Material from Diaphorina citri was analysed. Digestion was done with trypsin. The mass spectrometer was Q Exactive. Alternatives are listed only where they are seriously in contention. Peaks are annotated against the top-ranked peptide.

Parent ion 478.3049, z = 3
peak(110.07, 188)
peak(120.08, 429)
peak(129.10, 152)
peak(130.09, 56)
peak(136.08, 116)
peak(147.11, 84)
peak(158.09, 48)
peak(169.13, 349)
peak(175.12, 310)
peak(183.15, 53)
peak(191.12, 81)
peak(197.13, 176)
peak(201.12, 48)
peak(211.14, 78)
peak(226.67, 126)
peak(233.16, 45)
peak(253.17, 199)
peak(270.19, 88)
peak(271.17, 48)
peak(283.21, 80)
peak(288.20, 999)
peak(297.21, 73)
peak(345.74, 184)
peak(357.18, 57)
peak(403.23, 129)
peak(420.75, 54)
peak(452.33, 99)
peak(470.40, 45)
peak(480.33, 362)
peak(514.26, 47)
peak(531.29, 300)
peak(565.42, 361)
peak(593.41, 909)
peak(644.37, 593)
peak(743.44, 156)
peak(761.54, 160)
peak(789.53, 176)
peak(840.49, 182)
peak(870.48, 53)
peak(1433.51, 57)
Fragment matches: 175.12 is y1+ +R; 288.20 is y2+ +I; 403.23 is y3+ +D; 531.29 is y4+ +Q; 644.37 is y5+ +L; 743.44 is y6+ +V; 840.49 is y7+ +P; 420.75 is y7++; 270.19 is b2+ +IR; 480.33 is b4+ +PL; 593.41 is b5+ +L; 297.21 is b5++; 345.74 is b6++ +P; 789.53 is b7+ +V; 158.09 is y1-NH3+; 271.17 is y2-NH3+; 514.26 is y4-NH3+; 253.17 is b2-NH3+; 452.33 is a4+; 565.42 is a5+; 761.54 is a7+; 169.13 is int(PV-CO); 183.15 is int(PL-CO); 197.13 is int(PV); 211.14 is int(PL); 357.18 is int(LQD)
Proposed peptide: IRPLLPVLQDIR, probability 0.99
Monoisotopic mass: 1431.8926 Da; Bonds covered: 9 of 11; Source protein: Uncharacterized protein LOC103521674 (LOC103521674, A0A3Q0JG41); Protein positions: 265-276; Measured neutral mass: 1431.893 Da